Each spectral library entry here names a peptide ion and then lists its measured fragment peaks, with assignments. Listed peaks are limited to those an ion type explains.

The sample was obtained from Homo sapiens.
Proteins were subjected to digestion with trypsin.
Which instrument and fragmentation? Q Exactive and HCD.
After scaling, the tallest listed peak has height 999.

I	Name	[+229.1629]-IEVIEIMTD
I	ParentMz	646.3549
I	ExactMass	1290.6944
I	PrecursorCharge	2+
mass      I         assignment
-----------------------------
134.045   30        y1
205.101   36        MT-CO internal
217.082   40        y2-H2O
230.170   122       tag ion
233.095   99        MT internal
235.092   185       y2
243.133   25        IE internal
315.260   33        a1
343.254   90        b1
348.122   75        y3-H2O
472.297   378       b2
543.369   81        a3
571.365   555       b3
656.454   22        a4
684.449   420       b4
785.498   100       a5
813.491   999       b5
926.576   203       b6
//
Est. probability: 0.99

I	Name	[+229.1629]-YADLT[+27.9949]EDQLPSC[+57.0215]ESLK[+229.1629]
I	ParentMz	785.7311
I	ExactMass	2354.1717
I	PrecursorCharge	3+
mass      I         assignment
-----------------------------
133.043   86        imm. C(cam)
136.076   78        imm. Y
157.097   104       PS-CO internal
167.082   39        PS-H2O internal
185.092   93        PS internal
227.066   120       ED-H2O internal
230.170   662       tag ion
244.093   124       DQ internal
245.077   47        ED internal
248.070   57        SC[+57.0215] internal
290.081   60        C[+57.0215]E internal
327.113   108       PSC[+57.0215]-H2O internal
345.123   56        PSC[+57.0215] internal
365.239   109       a1
376.276   832       y1
377.112   63        SC[+57.0215]E internal
393.234   163       b1
464.271   141       b2
474.164   52        PSC[+57.0215]E internal
489.360   322       y2
525.279   149       y7++
558.383   36        y3-H2O
576.393   530       y3
579.298   999       b3
687.425   106       y4-H2O
692.383   521       b4
705.435   287       y4
821.425   294       b5
865.466   199       y5
922.474   90        a6
950.468   251       b6
952.499   248       y6
1031.539  63        y7-H2O
1049.551  756       y7
1065.495  553       b7
1165.557  112       a8
1193.553  382       b8
1278.649  44        a9
1306.630  59        b9
//
Est. probability: 0.85

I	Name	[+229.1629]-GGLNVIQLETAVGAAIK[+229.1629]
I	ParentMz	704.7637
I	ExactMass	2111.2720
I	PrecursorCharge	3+
mass      I         assignment
-----------------------------
215.139   45        LE-CO internal
225.123   44        LE-H2O internal
230.170   403       tag ion
242.150   190       IQ internal
243.133   73        LE internal
341.218   42        VIQ internal
376.276   668       y1
457.297   81        b3
472.240   41        QLET internal
489.359   377       y2
560.398   364       y3
571.338   451       b4
631.434   210       y4
642.416   139       a5
670.409   999       b5
688.455   574       y5
762.471   267       y13-H2O++
783.493   705       b6
787.524   265       y6
911.551   601       b7
959.611   81        y8
1024.634  78        b8
//
Est. probability: 0.99

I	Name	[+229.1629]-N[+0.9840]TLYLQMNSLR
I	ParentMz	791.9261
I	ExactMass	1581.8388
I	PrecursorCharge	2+
mass      I         assignment
-----------------------------
136.076   251       imm. Y
158.093   141       y1-NH3
173.129   72        SL-CO internal
175.119   536       y1
201.124   77        SL internal
230.171   999       tag ion
242.150   96        LQ internal
271.177   81        y2-NH3
277.154   77        LY internal
288.203   88        y2
317.203   89        a1
345.198   417       b1
375.235   73        y3
405.213   57        YLQ internal
418.250   155       a2
446.246   330       b2
472.251   109       y4-NH3
489.279   57        y4
531.334   144       a3
559.330   488       b3
620.320   97        y5
694.399   141       a4
722.394   637       b4
748.382   99        y6
782.921   71        precursor-H2O++
835.477   357       b5
861.462   172       y7
963.536   300       b6
1024.525  179       y8
1094.573  64        b7
1137.614  124       y9
1238.658  427       y10
//
Est. probability: 0.99

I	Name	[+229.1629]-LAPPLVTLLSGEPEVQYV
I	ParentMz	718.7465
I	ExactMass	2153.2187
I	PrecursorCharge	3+
mass      I         assignment
-----------------------------
136.076   488       imm. Y
183.113   134       VT-H2O internal
199.108   146       EP-CO internal
201.123   119       VT internal
227.102   591       EP internal
228.134   78        VQ internal
230.170   109       tag ion
274.103   25        SGE internal
281.149   200       y2
292.130   30        QY internal
308.196   37        PPL internal
315.260   72        a1
326.171   205       PEV internal
343.254   168       b1
386.297   30        a2
391.198   82        y3-H2O
407.265   94        PPLV internal
409.209   39        y3
414.291   796       b2
454.229   208       PEVQ internal
511.344   203       b3
617.296   28        PEVQY internal
693.488   122       a5
721.481   999       b5
734.373   28        y6
820.549   313       b6
903.587   300       b7-H2O
921.597   223       b7
1034.680  75        b8
1147.757  25        b9
1420.857  27        b12
//
Est. probability: 0.99